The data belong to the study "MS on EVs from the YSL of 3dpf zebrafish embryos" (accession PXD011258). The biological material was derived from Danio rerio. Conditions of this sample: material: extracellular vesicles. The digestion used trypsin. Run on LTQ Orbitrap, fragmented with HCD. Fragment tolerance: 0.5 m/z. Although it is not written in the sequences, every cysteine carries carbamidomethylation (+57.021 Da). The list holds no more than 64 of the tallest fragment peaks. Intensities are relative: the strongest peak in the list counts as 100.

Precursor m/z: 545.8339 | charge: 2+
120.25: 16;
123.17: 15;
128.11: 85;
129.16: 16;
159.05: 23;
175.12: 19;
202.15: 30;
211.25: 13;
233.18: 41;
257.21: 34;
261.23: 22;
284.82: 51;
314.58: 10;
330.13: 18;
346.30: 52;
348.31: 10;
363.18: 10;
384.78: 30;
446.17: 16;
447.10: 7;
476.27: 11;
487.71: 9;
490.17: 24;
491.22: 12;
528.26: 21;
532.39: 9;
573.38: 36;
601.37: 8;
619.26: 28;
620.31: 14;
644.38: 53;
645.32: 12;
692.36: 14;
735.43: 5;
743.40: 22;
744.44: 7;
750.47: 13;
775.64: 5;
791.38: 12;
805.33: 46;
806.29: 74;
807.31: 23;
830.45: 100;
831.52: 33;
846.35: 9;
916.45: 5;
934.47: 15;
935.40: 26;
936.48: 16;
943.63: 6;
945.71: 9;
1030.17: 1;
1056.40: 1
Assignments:
| m/z | ion |
|---|---|
| 830.45 | y8 |
| 644.38 | y6 |
| 233.18 | a2 |
| 831.52 | y8 iso1 |
| 743.40 | y7 |
| 261.23 | b2 |
| 528.26 | b5-H2O or y5-NH3 |
| 175.12 | y1 |
| 330.13 | b3-H2O |
| 446.17 | y4 |
| 744.44 | y7 iso1 |
| 943.63 | y9 |
| 916.45 | b9 |
First choice: FLSVVVSALR (99%)
Chemical formula: C51H87N13O13; Theoretical neutral mass: 1089.6546 Da; Share of listed intensity explained: 30%; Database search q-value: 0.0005; Organism: Danio rerio